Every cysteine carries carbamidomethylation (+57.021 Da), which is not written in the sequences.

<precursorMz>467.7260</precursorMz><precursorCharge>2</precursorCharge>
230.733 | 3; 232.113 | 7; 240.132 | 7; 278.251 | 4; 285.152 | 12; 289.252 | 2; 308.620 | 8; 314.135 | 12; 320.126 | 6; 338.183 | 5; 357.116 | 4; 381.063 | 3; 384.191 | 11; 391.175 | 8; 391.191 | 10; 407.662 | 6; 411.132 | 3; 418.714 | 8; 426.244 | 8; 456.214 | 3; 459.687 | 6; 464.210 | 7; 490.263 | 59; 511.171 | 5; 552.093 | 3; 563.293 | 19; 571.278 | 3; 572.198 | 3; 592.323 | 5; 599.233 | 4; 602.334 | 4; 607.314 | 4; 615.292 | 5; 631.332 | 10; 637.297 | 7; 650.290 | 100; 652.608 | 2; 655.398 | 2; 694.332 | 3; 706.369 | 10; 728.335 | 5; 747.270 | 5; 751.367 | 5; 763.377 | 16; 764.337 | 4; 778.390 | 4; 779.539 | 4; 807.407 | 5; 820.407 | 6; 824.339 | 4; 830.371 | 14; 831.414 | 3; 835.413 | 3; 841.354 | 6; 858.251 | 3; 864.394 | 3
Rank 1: NGLCVN[Deamidated]TR
Probability correct: 90%
Mods: deamidation on N6 | Precursor mass error: +3.9 ppm | Share of listed intensity explained: 42% | Bonds covered: 5 of 7 | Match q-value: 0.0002 | Observed mass: 933.437 Da | Order not shown by the fragments: N6-R8
Explained peaks:
b3 285.152
y3 391.191
y4 490.263
y5 650.290
y6 763.377
y7 820.407

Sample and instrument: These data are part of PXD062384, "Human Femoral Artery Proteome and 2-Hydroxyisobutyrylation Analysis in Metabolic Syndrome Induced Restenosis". The sample comes from Homo sapiens. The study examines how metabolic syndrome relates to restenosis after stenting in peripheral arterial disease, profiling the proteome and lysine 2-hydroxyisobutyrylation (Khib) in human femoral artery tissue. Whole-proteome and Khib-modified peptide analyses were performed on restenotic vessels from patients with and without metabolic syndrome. Proteins were proteolysed with trypsin. The mass spectrometer used for acquisition was timsTOF Pro. The peak lists were processed by MaxQuant, which moves fragments of known charge to their 1+ m/z.